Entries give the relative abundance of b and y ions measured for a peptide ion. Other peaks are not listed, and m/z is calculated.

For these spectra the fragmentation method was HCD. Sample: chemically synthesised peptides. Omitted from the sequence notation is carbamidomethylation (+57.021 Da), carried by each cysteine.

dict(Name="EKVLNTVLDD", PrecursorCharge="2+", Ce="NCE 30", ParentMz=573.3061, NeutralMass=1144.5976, x=[134.04,249.07,258.14,343.20,357.21,362.16,392.73,461.22,470.30,562.27,584.34,676.31,685.39,784.46,789.40,897.54,1012.57], ab=[31,100,8,3,14,31,4,3,14,3,7,2,20,29,3,12,5], annotation=["y1","y2","b2","b6²⁺","b3","y3","b7²⁺","y4","b4","y5","b5","y6","b6","b7","y7","b8","b9"])

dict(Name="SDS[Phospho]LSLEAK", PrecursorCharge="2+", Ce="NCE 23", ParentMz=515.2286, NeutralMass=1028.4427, x=[147.11,203.07,218.15,347.19,370.06,414.20,460.28,471.71,547.31,570.18,660.39,812.31,827.39,942.42], ab=[14,70,44,20,14,2,27,10,100,6,27,4,68,6], annotation=["y1","b2","y2","y3","b3","y7²⁺","y4","y8²⁺","y5","b5","y6","b7","y7","y8"])

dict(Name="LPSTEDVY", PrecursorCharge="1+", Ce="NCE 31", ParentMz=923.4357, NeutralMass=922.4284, x=[182.08,211.14,281.15,298.18,399.22,528.27,643.29,742.36,810.35], ab=[2,33,3,18,15,24,100,31,31], annotation=["y1","b2","y2","b3","b4","b5","b6","b7","y7"])

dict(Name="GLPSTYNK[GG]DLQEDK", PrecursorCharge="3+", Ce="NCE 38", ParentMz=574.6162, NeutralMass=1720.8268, x=[147.11,171.11,262.14,374.18,391.18,519.24,552.27,632.33,684.33,747.35,776.37,989.49,1103.53,1266.60,1454.68], ab=[39,35,65,6,36,34,6,100,6,81,10,34,26,8,7], annotation=["y1","b2","y2","y6²⁺","y3","y4","y8²⁺","y5","y10²⁺","y6","y12²⁺","y7","y8","y9","y11"])

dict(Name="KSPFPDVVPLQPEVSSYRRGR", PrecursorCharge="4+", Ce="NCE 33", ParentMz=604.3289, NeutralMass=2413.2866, x=[175.12,216.13,232.14,336.67,386.21,402.88,435.74,441.24,460.26,484.27,490.77,515.61,555.29,603.82,604.84,667.85,672.34,724.39,728.39,771.40,772.92,822.45,870.47,978.03,1080.61], ab=[14,2,2,3,2,13,1,1,6,2,9,16,5,100,32,26,22,13,3,27,74,4,16,1,2], annotation=["y1","b2","y2","b6²⁺","b7²⁺","y10³⁺","b8²⁺","y7²⁺","b4","b9²⁺","y8²⁺","y13³⁺","y9²⁺","y10²⁺","b11²⁺","y11²⁺","b6","y12²⁺","b19³⁺","b7","y13²⁺","y14²⁺","b8","y17²⁺","b10"])

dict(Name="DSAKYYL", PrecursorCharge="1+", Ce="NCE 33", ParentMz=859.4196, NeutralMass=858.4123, x=[203.07,274.10,295.17,402.20,458.23,565.26,586.32,657.36,728.33,744.39], ab=[11,6,7,34,2,100,15,3,18,1], annotation=["b2","b3","y2","b4","y3","b5","y4","y5","b6","y6"])

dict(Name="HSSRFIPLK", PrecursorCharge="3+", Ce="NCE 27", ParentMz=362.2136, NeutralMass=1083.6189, x=[147.11,225.10,234.62,260.20,308.15,357.25,364.70,413.22,430.77,469.76,474.29,728.38], ab=[52,5,4,5,6,9,100,68,3,25,23,24], annotation=["y1","b2","b4²⁺","y2","b5²⁺","y3","b6²⁺","b7²⁺","y7²⁺","b8²⁺","y8²⁺","b6"])

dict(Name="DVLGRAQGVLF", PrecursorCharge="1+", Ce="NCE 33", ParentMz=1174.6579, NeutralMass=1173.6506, x=[215.10,279.17,328.19,385.21,541.31,563.32,612.35,634.36,740.40,790.46,797.43,847.48,896.49,960.56,1009.58,1059.63], ab=[10,3,10,5,32,4,9,3,9,4,6,5,10,5,23,100], annotation=["b2","y2","b3","b4","b5","y5","b6","y6","b7","y7","b8","y8","b9","y9","b10","y10"])